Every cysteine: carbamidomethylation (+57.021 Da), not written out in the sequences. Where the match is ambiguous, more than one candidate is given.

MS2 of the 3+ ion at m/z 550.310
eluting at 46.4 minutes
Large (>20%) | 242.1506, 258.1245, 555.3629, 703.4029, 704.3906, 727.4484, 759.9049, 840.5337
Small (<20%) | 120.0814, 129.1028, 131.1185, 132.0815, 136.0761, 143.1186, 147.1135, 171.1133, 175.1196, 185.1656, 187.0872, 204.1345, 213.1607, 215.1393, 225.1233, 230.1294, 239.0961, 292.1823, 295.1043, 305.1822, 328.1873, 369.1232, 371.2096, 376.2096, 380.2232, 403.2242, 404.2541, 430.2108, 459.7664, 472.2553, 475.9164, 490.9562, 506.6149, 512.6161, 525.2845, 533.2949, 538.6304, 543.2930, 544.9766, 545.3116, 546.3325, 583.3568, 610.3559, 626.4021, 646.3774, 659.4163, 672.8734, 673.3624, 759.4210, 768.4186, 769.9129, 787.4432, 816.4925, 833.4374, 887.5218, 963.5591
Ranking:
1) IQGMQKFLGLEVTGK | 99%
Modified residues: none
Formula: C74H125N19O21S
Share of listed intensity explained: 43%
Protein: Stromelysin-2 (MMP10, P09238)
Protein positions: 63-77
Neutral mass: 1647.908 Da
Order not shown by the fragments: G3-M4
Annotated peaks: imm F at 120.0814; y1-H2O at 129.1028; internal LG-CO at 143.1186; y1 at 147.1135; internal LG at 171.1133; y2 at 204.1345; b2-NH3 at 225.1233; b2 at 242.1506; y3 at 305.1822; y4 at 404.2541; b4 at 430.2108; y14³⁺ at 512.6161; y5 at 533.2949; y10²⁺ at 546.3325; y11²⁺ at 610.3559; y6 at 646.3774; b12²⁺ at 672.8734; y7 at 703.4029; y13²⁺ at 704.3906; y14-H2O²⁺ at 759.4210; y14-NH3²⁺ at 759.9049; y14²⁺ at 768.4186; y8 at 816.4925; b7 at 833.4374; y9 at 963.5591

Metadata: The sample material stems from Homo sapiens. Digested with trypsin. Dissociation method: HCD.